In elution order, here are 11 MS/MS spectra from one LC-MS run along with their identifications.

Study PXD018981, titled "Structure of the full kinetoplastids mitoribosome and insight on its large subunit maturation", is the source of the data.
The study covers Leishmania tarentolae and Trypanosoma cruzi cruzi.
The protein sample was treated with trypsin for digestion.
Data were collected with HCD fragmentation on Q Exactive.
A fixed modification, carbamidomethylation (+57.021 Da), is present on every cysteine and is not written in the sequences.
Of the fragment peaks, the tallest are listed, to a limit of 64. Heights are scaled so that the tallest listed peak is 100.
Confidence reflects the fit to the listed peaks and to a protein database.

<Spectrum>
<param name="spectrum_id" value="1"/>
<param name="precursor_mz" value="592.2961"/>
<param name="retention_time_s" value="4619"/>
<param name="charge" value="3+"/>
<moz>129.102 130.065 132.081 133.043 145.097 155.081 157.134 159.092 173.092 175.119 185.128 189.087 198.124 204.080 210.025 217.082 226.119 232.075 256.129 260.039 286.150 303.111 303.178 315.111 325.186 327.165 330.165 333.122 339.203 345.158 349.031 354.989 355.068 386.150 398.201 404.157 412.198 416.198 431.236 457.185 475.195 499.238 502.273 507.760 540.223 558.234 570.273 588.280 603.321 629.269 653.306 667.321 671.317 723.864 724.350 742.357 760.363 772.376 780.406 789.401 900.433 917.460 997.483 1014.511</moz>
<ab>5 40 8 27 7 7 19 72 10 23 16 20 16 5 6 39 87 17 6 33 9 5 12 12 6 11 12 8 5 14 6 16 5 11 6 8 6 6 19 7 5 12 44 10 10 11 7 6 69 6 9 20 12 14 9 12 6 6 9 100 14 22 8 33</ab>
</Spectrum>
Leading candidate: IACATATAPQWTAQQR isolated at M+1
Confidence: 0.99
Modifications: only the fixed ones
Intensity explained: 70%
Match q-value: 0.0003
Protein: Uncharacterized protein (LtaPh_3432800, A0A640KTP6)
Taxon: Leishmania tarentolae
Order not fixed by the main ion series: I1-A2, T5-A6, T7-A8
Labelled peaks: 133.043 C(cam) immonium, 145.097 internal AT-CO, 155.081 internal AT-H2O, 157.134 a2, 159.092 W immonium, 173.092 internal AT, 175.119 y1, 185.128 b2, 198.124 internal PQ-CO, 204.080 internal AC-CO, 226.119 internal PQ, 232.075 internal AC, 286.150 y2-NH3, 303.111 internal ACA, 303.178 y2, 315.111 internal CAT-H2O, 333.122 internal CAT, 345.158 b3, 398.201 internal TAPQ, 404.157 internal ACAT, 412.198 internal PQW, 416.198 b4, 431.236 y3, 499.238 b5-H2O, 502.273 y4, 507.760 y8^2, 570.273 b6-H2O, 588.280 b6, 603.321 y5, 671.317 b7-H2O, 742.357 b8-H2O, 760.363 b8, 772.376 y6-NH3, 789.401 y6, 900.433 y7-NH3, 917.460 y7, 997.483 y8-NH3, 1014.511 y8

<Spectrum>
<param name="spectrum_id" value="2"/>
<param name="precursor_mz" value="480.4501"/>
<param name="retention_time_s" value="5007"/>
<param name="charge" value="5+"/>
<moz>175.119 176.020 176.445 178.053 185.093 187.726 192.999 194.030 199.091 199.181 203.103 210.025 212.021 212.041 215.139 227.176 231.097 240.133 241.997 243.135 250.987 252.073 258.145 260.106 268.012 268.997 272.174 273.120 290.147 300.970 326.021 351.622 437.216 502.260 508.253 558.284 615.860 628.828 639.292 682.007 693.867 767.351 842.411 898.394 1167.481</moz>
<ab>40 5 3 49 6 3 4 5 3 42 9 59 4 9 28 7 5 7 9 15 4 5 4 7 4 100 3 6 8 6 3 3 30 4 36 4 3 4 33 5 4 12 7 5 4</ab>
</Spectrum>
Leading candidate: IIETEKGIQRPPHMQMAFDR isolated at M+1
Confidence: 0.90
Modifications: none
Intensity explained: 36%
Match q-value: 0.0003
Protein: 50s ribosomal protein L17, putative (LtaPh_1601600, A0A640KIQ7)
Taxon: Leishmania tarentolae
Order not fixed by the main ion series: E3-K6, G7-H13
Labelled peaks: 175.119 y1, 199.181 a2, 227.176 b2, 273.120 y2-NH3, 290.147 y2, 437.216 y3, 508.253 y4, 639.292 y5, 767.351 y6, 842.411 y14^2, 898.394 y7

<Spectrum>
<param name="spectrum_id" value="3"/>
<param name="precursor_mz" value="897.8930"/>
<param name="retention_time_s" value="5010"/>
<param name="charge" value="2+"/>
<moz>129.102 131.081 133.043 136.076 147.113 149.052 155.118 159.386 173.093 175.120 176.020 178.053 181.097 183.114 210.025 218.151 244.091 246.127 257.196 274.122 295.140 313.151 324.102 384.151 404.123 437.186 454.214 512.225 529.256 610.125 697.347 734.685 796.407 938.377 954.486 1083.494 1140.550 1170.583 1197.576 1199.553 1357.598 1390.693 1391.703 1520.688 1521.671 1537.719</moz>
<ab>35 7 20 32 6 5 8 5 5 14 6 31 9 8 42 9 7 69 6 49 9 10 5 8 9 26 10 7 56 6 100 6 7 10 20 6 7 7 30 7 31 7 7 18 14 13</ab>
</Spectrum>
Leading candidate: CLYCGGEGTVPAPPCR isolated at M+1
Confidence: 0.99
Modifications: only the fixed ones
Intensity explained: 59%
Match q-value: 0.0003
Protein: Chaperone protein DNAJ-like protein (LtaPh_2006000, A0A640KG03)
Taxon: Leishmania tarentolae
Order not fixed by the main ion series: C1-L2, G6-E7, G8-V10, P11-A12, P13-C15
Labelled peaks: 133.043 a1, 136.076 Y immonium, 175.120 y1, 244.091 internal GGE, 246.127 a2, 274.122 b2, 324.102 internal YC, 404.123 internal CGGE, 437.186 b3, 512.225 y4-NH3, 529.256 y4, 697.347 y6, 954.486 y9, 1140.550 y11, 1197.576 y12, 1357.598 y13

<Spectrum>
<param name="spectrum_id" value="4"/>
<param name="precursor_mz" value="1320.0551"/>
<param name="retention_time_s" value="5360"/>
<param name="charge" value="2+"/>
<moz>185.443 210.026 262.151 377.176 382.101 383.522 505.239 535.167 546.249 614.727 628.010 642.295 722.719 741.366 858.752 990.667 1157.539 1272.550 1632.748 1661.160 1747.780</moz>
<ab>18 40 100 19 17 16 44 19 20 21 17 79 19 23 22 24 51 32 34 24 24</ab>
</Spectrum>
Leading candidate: AADWTSDGSDFGGVDSGGGSAVHQDSR isolated at M+1
Confidence: 0.90
Modifications: none
Intensity explained: 61%
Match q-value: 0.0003
Protein: DUF4460 domain-containing protein (LtaPh_2619800, A0A640KJ79)
Taxon: Leishmania tarentolae
Order not fixed by the main ion series: A1-S9, F11-V14, S16-A21, S26-R27
Labelled peaks: 262.151 y2, 377.176 y3, 505.239 y4, 642.295 y5, 741.366 y6, 1157.539 y12, 1272.550 y13, 1632.748 y17, 1747.780 y18

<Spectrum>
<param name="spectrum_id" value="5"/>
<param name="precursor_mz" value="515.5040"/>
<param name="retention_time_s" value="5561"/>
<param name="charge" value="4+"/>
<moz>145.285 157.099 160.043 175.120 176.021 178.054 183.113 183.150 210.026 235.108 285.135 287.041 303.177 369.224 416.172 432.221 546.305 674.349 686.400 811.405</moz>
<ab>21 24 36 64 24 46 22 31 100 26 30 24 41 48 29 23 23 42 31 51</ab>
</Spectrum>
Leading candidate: MFHPSSVDFAKHELEAGR isolated at M+1
Confidence: 0.90
Modifications: none
Intensity explained: 34%
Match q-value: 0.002
Protein: Uncharacterized protein (LtaPh_3023500, A0A640KM91)
Taxon: Leishmania tarentolae
Order not fixed by the main ion series: M1-H3, P4-K11, E13-L14, A16-G17
Labelled peaks: 175.120 y1, 303.177 y3, 416.172 b3, 432.221 y4, 674.349 y6, 811.405 y7

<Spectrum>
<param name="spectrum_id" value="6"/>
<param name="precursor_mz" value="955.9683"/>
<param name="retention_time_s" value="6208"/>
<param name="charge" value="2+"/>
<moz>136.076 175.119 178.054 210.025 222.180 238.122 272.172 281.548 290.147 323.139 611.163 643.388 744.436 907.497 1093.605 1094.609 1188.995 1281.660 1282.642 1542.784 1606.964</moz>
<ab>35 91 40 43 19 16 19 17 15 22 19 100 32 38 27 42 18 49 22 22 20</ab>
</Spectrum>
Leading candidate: YGFGGFGMSVYTPKKDR isolated at M+1
Confidence: 0.99
Modifications: none
Intensity explained: 64%
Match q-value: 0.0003
Order not fixed by the main ion series: Y1-F3, G4-F6, G7-M8, S9-V10, P13-K15
Labelled peaks: 136.076 Y immonium, 175.119 y1, 290.147 y2, 643.388 y5, 744.436 y6, 907.497 y7, 1093.605 y9, 1094.609 y9 13C, 1281.660 y11, 1542.784 y14

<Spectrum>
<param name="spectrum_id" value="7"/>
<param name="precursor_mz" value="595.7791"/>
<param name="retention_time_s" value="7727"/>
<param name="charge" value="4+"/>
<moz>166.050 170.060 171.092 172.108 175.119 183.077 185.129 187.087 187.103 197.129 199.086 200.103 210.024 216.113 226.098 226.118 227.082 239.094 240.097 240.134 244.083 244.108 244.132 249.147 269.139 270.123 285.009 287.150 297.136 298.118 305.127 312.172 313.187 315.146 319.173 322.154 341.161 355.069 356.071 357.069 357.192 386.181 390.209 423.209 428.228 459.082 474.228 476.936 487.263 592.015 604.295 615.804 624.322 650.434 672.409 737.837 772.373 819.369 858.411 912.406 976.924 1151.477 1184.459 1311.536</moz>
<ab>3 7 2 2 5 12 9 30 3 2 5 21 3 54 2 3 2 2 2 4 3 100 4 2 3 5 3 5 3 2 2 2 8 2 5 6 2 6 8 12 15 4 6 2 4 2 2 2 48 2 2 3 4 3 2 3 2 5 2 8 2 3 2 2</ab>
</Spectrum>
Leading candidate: GWLAQWYEDESRYAHPASGR isolated at M+1
Confidence: 0.98
Modifications: none
Intensity explained: 66%
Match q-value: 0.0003
Protein: Large ribosomal subunit protein uL15/eL18 domain-containing protein (LtaPh_1600200, A0A640KE63)
Taxon: Leishmania tarentolae
Order not fixed by the main ion series: G1-W2, E8-D9, E10-A14, S18-G19
Labelled peaks: 172.108 internal AQ-CO, 175.119 y1, 185.129 internal LA, 200.103 internal AQ, 216.113 a2, 226.098 b2-H2O, 244.108 b2, 244.132 y5^2, 287.150 internal QW-CO, 313.187 internal LAQ, 315.146 internal QW, 319.173 y3, 357.192 b3, 386.181 internal AQW, 390.209 y4, 428.228 b4, 487.263 y5, 615.804 y11^2, 624.322 y6, 737.837 y13^2, 819.369 y14^2, 912.406 y15^2

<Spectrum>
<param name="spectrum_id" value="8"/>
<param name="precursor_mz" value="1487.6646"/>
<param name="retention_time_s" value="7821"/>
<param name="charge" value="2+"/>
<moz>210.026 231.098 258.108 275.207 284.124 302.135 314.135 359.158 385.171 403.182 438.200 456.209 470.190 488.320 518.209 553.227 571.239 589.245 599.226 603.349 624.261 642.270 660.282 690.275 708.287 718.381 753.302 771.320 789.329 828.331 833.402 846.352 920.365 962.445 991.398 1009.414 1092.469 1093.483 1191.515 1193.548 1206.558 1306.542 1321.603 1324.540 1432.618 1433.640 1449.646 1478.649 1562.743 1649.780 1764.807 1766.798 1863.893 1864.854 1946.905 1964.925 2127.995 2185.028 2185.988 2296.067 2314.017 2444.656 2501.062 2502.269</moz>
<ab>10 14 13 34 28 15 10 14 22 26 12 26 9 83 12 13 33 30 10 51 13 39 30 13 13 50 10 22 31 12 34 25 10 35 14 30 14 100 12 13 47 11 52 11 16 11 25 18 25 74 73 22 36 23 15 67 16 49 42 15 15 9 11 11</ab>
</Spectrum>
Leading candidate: ATETADAEGYTVDSLQDIMEDDDGGVKK isolated at M+1
Confidence: 0.99
Modifications: none
Intensity explained: 83%
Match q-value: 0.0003
Protein: Uncharacterized protein (LtaPh_2706400, A0A640KK59)
Taxon: Leishmania tarentolae
Order not fixed by the main ion series: A1-E3, A5-D6, G24-V26
Labelled peaks: 231.098 internal TE, 258.108 internal ADA, 275.207 y2, 284.124 b3-H2O, 302.135 b3, 359.158 internal TADA, 385.171 b4-H2O, 403.182 b4, 456.209 b5-H2O, 488.320 y5, 571.239 b6-H2O, 589.245 b6, 603.349 y6, 642.270 b7-H2O, 660.282 b7, 718.381 y7, 771.320 b8-H2O, 789.329 b8, 828.331 b9-H2O, 833.402 y8, 846.352 b9, 962.445 y9, 991.398 b10-H2O, 1009.414 b10, 1092.469 b11-H2O, 1093.483 y10, 1191.515 b12-H2O, 1206.558 y11, 1306.542 b13-H2O, 1321.603 y12, 1324.540 b13, 1432.618 y13-NH3, 1449.646 y13, 1478.649 p-NH3^2, 1562.743 y14, 1649.780 y15, 1764.807 y16, 1863.893 y17, 1946.905 y18-H2O, 1964.925 y18, 2127.995 y19, 2185.028 y20, 2296.067 y21-H2O, 2314.017 y21

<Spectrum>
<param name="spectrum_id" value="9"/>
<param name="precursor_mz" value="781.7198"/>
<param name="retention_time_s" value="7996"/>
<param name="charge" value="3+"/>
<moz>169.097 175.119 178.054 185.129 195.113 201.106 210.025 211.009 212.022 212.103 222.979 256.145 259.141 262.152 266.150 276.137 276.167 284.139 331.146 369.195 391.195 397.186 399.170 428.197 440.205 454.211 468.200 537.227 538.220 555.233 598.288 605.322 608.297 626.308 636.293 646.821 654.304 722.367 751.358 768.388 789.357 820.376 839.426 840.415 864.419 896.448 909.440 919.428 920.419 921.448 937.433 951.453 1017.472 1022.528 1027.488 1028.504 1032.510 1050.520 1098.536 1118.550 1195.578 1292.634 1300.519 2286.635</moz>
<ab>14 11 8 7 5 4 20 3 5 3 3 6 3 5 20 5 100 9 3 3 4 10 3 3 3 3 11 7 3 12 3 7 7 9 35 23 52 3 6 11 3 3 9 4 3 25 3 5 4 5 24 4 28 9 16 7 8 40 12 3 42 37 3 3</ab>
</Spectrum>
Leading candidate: CGLHSVPWLPPAMGAYTLDTR isolated at M+1
Confidence: 0.99
Modifications: only the fixed ones
Intensity explained: 79%
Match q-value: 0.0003
Protein: SAM-dependent MTase RsmB/NOP-type domain-containing protein (LtaPh_1712800, A0A640KE08)
Taxon: Leishmania tarentolae
Order not fixed by the main ion series: C1-L3, T17-L18
Labelled peaks: 169.097 internal PA, 175.119 y1, 195.113 internal PP, 256.145 internal PW-CO, 259.141 y2-NH3, 266.150 internal PPA, 276.167 y2, 284.139 internal PW, 331.146 b3, 391.195 y3, 428.197 internal PAMGA, 440.205 a4, 454.211 internal PPAMG, 468.200 b4, 537.227 b5-H2O, 555.233 b5, 598.288 y11^2, 605.322 y5, 626.308 a6, 636.293 b6-H2O, 646.821 y12^2, 654.304 b6, 751.358 b7, 768.388 y6, 839.426 y7, 896.448 y8, 909.440 a8, 919.428 b8-H2O, 937.433 b8, 1022.528 a9, 1027.488 y9, 1032.510 b9-H2O, 1050.520 b9, 1098.536 y10, 1195.578 y11, 1292.634 y12

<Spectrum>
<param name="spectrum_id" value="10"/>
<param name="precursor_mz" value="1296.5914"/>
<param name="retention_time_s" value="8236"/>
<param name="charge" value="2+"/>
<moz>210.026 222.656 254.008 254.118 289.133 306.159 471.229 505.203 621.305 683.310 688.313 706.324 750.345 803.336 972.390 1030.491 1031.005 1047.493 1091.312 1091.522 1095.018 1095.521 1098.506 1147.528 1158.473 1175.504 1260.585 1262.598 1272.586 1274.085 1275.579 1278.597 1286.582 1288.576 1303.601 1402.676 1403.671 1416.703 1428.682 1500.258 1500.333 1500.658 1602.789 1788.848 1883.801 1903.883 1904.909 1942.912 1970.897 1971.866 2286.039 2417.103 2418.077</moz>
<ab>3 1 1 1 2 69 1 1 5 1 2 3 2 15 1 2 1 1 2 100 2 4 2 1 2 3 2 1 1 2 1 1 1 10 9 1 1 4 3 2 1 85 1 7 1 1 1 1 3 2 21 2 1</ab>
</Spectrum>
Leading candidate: AMAEERDWWLPDPMLEVTDMR isolated at M+1
Confidence: 0.99
Modifications: none
Intensity explained: 90%
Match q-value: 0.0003
Protein: Uncharacterized protein (LtaPh_2209500, A0A640KGX4)
Taxon: Leishmania tarentolae
Order not fixed by the main ion series: M2-E4, P11-D12, P13-L15, V17-D19
Labelled peaks: 289.133 y2-NH3, 306.159 y2, 471.229 internal PMLE, 505.203 y4-NH3, 621.305 y5, 683.310 internal PDPMLE, 688.313 b6, 750.345 y6, 803.336 b7, 972.390 b8-NH3, 1030.491 y16^2, 1091.522 y9, 1095.018 y17^2, 1095.521 y17^2 13C, 1158.473 b9-NH3, 1175.504 b9, 1260.585 y20^2, 1286.582 y11-NH3, 1288.576 b10, 1303.601 y11, 1416.703 y12, 1500.658 b12, 1602.789 y13, 1788.848 y14, 1903.883 y15, 1970.897 b16, 2286.039 b19, 2417.103 b20

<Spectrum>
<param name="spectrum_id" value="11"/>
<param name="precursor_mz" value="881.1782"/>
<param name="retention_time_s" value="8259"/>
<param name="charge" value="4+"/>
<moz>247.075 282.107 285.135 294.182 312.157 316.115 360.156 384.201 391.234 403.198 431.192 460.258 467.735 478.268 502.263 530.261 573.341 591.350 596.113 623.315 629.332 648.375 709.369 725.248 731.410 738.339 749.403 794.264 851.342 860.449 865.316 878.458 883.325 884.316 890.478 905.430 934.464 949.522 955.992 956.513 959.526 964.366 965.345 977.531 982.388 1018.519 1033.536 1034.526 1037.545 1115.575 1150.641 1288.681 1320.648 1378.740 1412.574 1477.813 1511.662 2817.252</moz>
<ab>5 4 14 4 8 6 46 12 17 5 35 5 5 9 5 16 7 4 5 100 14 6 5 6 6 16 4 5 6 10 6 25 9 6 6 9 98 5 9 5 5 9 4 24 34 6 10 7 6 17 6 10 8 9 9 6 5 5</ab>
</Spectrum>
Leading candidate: MDYDEASAVPFDAVVPPPVSIGTEVPVDPSTYR isolated at M+1
Confidence: 0.90
Modifications: none
Intensity explained: 66%
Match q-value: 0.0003
Protein: Uncharacterized protein (LtaPh_2624200, A0A640KK23)
Taxon: Leishmania tarentolae
Order not fixed by the main ion series: M1-D2, Y3-A6, S7-A8, P10-A13, P16-I21, G22-E24, P26-V27, P29-R33
Labelled peaks: 247.075 b2, 294.182 internal VPP, 312.157 y5^2, 316.115 internal DEA, 360.156 internal PFD, 391.234 internal VPPP, 431.192 internal PFDA, 467.735 y8^2, 478.268 internal PPPVS, 530.261 internal PFDAV, 591.350 internal PPPVSI, 623.315 y5, 629.332 internal PFDAVV, 725.248 b6, 738.339 y6, 794.264 b7-H2O, 865.316 b8-H2O, 883.325 b8, 934.464 y8, 955.992 y18^2, 964.366 b9-H2O, 982.388 b9, 1033.536 y9, 1320.648 y12, 1412.574 b13, 1511.662 b14